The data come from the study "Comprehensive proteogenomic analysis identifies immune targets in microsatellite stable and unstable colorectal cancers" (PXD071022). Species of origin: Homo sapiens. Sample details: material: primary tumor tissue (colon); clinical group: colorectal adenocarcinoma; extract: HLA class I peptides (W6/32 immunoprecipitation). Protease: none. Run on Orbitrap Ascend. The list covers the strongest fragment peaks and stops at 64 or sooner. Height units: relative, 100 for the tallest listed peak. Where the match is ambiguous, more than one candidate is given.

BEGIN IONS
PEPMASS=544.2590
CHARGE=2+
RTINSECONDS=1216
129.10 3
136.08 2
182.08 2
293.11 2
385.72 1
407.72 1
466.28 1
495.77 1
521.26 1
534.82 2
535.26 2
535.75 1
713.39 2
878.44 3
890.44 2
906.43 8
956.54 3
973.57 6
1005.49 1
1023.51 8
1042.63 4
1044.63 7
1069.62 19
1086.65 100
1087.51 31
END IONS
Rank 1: KKQTSGM[+15.9949]EY (60%)
Peak identities:
  182.08 y1
  906.43 b8
  293.11 y2-H2O
  713.39 b7-CH4SO
  878.44 a8
  535.26 p-H2O++
  535.75 p-NH3++
  1087.51 p
  136.08 Imm-Y